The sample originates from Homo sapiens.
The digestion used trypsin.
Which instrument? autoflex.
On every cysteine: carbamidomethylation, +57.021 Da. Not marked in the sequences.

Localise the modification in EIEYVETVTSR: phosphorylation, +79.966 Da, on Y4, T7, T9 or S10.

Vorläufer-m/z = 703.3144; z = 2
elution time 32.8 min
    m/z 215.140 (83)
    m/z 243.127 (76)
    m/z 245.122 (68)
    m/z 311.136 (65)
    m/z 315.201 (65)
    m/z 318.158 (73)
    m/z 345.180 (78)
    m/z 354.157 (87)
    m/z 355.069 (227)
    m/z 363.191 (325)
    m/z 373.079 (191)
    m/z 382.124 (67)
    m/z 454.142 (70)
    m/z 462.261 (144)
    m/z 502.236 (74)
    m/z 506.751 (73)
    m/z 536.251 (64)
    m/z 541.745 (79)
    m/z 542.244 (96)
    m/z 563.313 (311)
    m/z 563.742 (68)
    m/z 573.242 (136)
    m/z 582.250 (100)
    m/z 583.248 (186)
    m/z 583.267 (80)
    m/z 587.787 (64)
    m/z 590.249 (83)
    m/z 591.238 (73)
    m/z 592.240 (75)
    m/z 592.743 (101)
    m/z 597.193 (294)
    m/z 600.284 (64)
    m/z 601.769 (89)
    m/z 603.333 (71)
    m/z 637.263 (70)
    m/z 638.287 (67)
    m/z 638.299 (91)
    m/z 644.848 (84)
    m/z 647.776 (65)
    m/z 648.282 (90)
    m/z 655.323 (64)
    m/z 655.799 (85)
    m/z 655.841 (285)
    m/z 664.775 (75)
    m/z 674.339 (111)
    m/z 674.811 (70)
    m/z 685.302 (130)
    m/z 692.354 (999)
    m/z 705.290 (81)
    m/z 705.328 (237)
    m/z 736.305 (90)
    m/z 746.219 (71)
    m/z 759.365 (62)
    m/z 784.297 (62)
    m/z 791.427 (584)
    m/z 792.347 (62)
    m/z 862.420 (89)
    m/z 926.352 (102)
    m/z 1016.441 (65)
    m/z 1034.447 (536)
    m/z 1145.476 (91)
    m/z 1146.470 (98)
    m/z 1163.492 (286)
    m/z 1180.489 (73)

On the basis of y5 at 563.313, y6 at 692.354 and y7 at 791.427, the site that fits is Y4, not T7. Compatible with y3 at 363.191, y6 at 692.354 and y7 at 791.427: Y4. Not compatible: T9. On the basis of y3 at 363.191, y6 at 692.354 and y7 at 791.427, the site that fits is Y4, not S10. Site = Y4; peptide = EIEY[+79.9663]VETVTSR.

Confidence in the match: 99%
Assignments: 363.191 y3 | 462.261 y4 | 563.313 y5 | 692.354 y6 | 791.427 y7 | 1034.447 y8 | 1163.492 y9 | 582.250 y9(2+) | 245.122 y2-NH3 | 674.339 y6-H2O | 1016.441 y8-H2O | 1145.476 y9-H2O | 1146.470 y9-NH3 | 573.242 y9-H2O(2+) | 597.193 b4-H2O | 926.352 b7-H2O | 215.140 a2 | 355.069 internal-EY[+79.9663]-H2O | 373.079 internal-EY[+79.9663]